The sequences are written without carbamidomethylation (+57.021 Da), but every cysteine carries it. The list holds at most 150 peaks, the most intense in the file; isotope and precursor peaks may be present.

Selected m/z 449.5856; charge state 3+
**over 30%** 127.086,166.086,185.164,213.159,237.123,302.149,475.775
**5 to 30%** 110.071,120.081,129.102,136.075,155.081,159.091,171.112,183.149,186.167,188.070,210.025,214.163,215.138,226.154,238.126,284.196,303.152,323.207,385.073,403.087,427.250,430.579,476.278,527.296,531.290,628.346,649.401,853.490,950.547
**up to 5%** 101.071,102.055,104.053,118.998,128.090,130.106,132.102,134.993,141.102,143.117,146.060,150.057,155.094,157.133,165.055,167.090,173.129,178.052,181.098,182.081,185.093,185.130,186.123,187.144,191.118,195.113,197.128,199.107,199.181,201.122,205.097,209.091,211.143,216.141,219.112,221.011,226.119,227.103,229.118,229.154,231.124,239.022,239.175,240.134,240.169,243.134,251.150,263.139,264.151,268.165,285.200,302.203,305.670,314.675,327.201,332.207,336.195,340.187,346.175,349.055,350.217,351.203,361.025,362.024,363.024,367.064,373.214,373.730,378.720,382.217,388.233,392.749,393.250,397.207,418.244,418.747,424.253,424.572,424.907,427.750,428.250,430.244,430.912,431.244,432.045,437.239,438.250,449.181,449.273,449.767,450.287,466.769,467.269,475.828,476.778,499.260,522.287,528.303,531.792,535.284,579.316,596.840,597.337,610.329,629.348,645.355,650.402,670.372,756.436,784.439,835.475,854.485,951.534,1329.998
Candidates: {"GPLEPPKTPKPW": "secure"}
Modifications: none
Formula: C65H99N15O16
Calculated monoisotopic mass: 1345.7394 Da
Error: -3.3 ppm
Share of listed intensity explained: 35%
Cleavages seen: 11 of 11
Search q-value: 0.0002
Source protein: Rho guanine nucleotide exchange factor 7 (ARHGEF7, Q14155)
Precursor neutral mass: 1345.735 Da
Order not shown by the fragments: none
Marked peaks: 205.10 [y1 +W], 302.15 [y2 +P], 430.24 [y3 +K], 527.30 [y4 +P], 264.15 [y4^2], 628.35 [y5 +T], 314.68 [y5^2], 756.44 [y6 +K], 378.72 [y6^2], 853.49 [y7 +P], 427.25 [y7^2], 950.55 [y8 +P], 475.78 [y8^2], 596.84 [y10^2 +LE], 430.58 [y11^3 +P], 155.08 [b2 +GP], 268.17 [b3 +L], 397.21 [b4 +E], 610.33 [y5-H2O], 305.67 [y5-H2O^2], 835.48 [y7-H2O], 418.24 [y7-H2O^2], 466.77 [y8-H2O^2], 531.29 [y9-H2O^2], 351.20 [b7-H2O^2], 127.09 [a2], 240.17 [a3], 323.21 [int(PPK)], 327.20 [int(PKT)], 340.19 [int(PLE)], 424.25 [int(PPKT)], 437.24 [int(PLEP)], 649.40 [int(PPKTPK)], 102.06 [Imm-E], 159.09 [Imm-W], 128.09 [a2+i], 303.15 [y2+i], 418.75 [y7-H2O^2+i], 427.75 [y7^2+i], 428.25 [y7^2+2i], 430.91 [y11^3+i], 431.24 [y11^3+2i], 467.27 [y8-H2O^2+i], 476.28 [y8^2+i], 476.78 [y8^2+2i], 528.30 [y4+i], 531.79 [y9-H2O^2+i], 597.34 [y10^2+i], 629.35 [y5+i], 650.40 [int(PPKTPK)+i]

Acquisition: Biological source: Homo sapiens. The sample: material: prefrontal cortex, sarkosyl-insoluble filament extract; clinical group: FTLD-TDP type C; extract: sarkosyl-insoluble, chymotrypsin digest; fraction: 1. Protease used: chymotrypsin. Note that the data were acquired on Q Exactive Plus with HCD fragmentation.